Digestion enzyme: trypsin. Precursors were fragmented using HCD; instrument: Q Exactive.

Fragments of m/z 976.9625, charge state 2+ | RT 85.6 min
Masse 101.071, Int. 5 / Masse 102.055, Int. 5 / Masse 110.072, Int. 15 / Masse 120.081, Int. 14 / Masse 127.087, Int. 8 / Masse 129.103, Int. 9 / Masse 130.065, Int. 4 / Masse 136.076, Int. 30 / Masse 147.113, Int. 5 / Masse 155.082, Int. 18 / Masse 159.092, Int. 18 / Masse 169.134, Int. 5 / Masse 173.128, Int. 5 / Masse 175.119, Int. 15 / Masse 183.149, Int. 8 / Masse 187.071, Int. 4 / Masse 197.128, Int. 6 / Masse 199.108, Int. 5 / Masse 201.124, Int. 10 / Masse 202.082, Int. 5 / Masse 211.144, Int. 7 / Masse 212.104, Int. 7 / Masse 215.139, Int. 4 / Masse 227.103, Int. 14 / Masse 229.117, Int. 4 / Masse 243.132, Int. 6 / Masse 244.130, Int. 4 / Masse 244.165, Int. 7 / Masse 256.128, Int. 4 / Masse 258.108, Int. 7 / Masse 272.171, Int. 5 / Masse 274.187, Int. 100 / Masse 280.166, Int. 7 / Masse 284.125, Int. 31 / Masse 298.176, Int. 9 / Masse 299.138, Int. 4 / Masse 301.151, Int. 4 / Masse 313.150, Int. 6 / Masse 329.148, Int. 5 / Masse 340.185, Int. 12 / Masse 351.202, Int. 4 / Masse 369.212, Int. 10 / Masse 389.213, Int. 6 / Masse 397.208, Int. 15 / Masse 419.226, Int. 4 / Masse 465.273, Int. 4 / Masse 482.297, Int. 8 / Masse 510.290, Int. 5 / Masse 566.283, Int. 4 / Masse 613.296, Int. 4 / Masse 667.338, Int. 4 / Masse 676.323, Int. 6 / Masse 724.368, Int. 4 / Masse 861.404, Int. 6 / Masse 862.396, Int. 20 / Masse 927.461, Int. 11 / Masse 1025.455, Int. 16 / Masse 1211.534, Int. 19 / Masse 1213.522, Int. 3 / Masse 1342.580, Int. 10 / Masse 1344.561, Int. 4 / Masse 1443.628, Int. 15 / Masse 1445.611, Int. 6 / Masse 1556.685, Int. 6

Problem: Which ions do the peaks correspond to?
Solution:
y2	274.187
b3	284.125
y8	862.396
y10	1211.534
Imm-W	159.092
b2	155.082
b4	397.208
y12	1443.628
y1	175.119
Imm-F	120.081
internal-PE	227.103
internal-PEL	340.185
a4	369.212
y11	1342.580
a5	482.297
a2	127.087
internal-EL	243.132
y3	389.213
internal-LT-H2O	197.128
y6	676.323
y13	1556.685
Imm-E	102.055
b5	510.290
internal-PE-CO	199.108
a3	256.128
b7-H2O	724.368
internal-GE	187.071
internal-LT	215.139

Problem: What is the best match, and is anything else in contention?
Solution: GPELLTMW(+15.99)FGESEAN(+0.98)VR [good]

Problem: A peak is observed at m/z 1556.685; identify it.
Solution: m/z 1556.685 represents y13, namely the last 13 residues (LTMWFGESEANVR), charge 1+.

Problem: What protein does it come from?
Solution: Transitional endoplasmic reticulum ATPase TER94 (TER94, Q7KN62), residues 541 to 557 (shared; other genes: 1).

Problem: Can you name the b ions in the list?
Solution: b2, b3, b4 and b5.

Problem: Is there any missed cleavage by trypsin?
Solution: None present.